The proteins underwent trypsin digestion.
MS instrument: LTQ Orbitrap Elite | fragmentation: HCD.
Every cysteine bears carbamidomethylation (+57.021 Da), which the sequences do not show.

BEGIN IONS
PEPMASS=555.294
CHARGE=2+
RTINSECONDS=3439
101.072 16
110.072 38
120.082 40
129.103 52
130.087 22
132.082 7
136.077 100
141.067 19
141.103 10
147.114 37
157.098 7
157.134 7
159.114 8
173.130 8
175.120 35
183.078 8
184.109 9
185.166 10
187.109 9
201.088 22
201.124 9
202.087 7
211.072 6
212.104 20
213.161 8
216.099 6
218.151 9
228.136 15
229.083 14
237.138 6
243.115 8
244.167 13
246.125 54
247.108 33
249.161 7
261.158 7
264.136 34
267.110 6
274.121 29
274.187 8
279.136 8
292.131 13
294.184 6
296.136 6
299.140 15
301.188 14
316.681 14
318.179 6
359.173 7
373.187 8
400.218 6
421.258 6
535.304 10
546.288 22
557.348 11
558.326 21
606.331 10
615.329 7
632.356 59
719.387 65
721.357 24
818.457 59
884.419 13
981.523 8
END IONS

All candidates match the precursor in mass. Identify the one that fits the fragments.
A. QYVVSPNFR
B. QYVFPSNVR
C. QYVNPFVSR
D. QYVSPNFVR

QYVSPNFVR, listed as D.

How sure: confident, 99%
Peaks accounted for:
101.072  a1
120.082  immonium F
136.077  immonium Y
159.114  internal VS-CO
175.120  y1
184.109  internal PN-CO
187.109  internal VS
212.104  internal PN
264.136  a2
274.121  b2-H2O
274.187  y2
292.131  b2
316.681  y5²⁺
359.173  internal PNF
373.187  b3-H2O
421.258  y3
535.304  y4
546.288  precursor-H2O²⁺
615.329  y5-NH3
632.356  y5
719.387  y6
818.457  y7
981.523  y8